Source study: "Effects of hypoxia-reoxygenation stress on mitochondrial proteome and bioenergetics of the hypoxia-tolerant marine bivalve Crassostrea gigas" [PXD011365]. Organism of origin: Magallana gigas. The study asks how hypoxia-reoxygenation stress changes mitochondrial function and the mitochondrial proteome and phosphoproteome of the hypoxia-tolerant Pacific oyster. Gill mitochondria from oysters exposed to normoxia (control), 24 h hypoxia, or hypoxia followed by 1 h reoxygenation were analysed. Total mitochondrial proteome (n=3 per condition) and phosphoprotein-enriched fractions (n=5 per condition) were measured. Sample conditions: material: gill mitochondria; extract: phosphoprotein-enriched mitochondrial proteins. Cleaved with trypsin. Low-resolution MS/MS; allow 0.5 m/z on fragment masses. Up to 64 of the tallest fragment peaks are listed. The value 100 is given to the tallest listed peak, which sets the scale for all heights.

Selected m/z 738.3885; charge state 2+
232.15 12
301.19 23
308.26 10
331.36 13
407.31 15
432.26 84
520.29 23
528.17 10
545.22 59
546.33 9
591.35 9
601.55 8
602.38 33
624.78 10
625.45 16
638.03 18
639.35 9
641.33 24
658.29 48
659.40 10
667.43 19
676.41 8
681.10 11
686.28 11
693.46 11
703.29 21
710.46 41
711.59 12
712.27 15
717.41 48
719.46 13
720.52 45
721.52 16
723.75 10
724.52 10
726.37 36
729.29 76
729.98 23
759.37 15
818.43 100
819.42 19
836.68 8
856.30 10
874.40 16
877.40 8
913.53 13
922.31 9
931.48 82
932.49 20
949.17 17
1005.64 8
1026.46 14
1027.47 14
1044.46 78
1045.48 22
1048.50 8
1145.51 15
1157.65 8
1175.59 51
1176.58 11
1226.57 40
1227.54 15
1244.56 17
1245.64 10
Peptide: NWMLLTDGLTVGR (secure, 99%)
Modified residues: none
Calculated monoisotopic mass: 1474.7602 Da
Precursor error: +1.5 ppm
Share of listed intensity explained: 64%
Bonds covered: 8 of 12
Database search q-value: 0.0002
Precursor neutral mass: 1474.762 Da
Residues the ladder does not order: N1-W2, M3-L4, G8-L9, G12-R13
Peak identities:
818.43  y8
432.26  y4
931.48  y9
1044.46  b9 or y10
729.29  precursor-18^2+
545.22  b4
1175.59  y11
717.41  y7
658.29  b5
1226.57  b11-18
602.38  y6
641.33  b5-17
301.19  b2
932.49  y9 13C
819.42  y8 13C
1244.56  b11
874.40  b7
1145.51  b10
759.37  b6
1027.47  b9-17
1026.46  b9-18
232.15  y2
1176.58  y11 13C
528.17  b4-17
1245.64  b11 13C
856.30  b7-18
659.40  b5 13C
546.33  b4 13C
1157.65  y11-18